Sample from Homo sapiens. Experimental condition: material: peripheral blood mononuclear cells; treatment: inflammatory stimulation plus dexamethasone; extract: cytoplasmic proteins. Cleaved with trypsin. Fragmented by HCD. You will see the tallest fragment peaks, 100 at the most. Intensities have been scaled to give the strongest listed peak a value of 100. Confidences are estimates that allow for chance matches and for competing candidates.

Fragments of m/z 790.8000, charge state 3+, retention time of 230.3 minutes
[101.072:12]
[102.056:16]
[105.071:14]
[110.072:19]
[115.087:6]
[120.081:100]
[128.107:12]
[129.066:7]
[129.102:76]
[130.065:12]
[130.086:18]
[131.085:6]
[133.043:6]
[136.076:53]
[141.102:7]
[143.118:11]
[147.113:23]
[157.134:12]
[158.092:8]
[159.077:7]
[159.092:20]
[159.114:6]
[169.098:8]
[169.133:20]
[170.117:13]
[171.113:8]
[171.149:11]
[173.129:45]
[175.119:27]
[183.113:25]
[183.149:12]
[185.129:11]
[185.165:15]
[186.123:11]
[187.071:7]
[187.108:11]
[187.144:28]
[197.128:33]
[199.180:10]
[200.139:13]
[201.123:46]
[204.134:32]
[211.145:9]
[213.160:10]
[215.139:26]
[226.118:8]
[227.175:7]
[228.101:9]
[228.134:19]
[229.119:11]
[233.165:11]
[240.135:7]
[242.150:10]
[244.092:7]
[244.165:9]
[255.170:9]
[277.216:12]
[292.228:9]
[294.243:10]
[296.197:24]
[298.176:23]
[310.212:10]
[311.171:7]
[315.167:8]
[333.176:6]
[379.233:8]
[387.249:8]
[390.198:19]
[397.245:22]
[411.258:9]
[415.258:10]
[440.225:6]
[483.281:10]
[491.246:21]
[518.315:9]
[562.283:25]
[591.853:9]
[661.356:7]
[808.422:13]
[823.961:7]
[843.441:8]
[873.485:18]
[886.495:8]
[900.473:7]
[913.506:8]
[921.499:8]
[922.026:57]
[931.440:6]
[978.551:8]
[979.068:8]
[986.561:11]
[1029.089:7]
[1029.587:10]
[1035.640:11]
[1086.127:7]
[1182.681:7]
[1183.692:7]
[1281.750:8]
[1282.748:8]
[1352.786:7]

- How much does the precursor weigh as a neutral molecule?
  2369.378 Da, calculated as (m/z − 1.00728) × 3.

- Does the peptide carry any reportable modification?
  Negative.

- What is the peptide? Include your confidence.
  VTLTLPVLNAARTVIFVATGEGK (very high)

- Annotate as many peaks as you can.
  102.056 (E immonium) | 120.081 (F immonium) | 129.102 (y1-H2O) | 130.086 (y1-NH3) | 147.113 (y1) | 173.129 (a2) | 183.113 (b2-H2O) | 186.123 (y2-H2O) | 187.108 (y2-NH3) | 201.123 (b2) | 204.134 (y2) | 244.092 (int GEG) | 296.197 (b3-H2O) | 310.212 (int LPV) | 315.167 (y3-H2O) | 333.176 (y3) | 390.198 (y4) | 397.245 (b4-H2O) | 411.258 (int TLPV) | 415.258 (b4) | 491.246 (y5) | 562.283 (y6) | 661.356 (y7) | 808.422 (y8) | 823.961 (y16++) | 913.506 (y18-NH3++) | 921.499 (y9) | 922.026 (y18++) | 1029.089 (y20++) | 1029.587 (y20++ 13C)

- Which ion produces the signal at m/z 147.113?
  At m/z 147.113 the ion is y1, which denotes the last residue (K), charge 1+.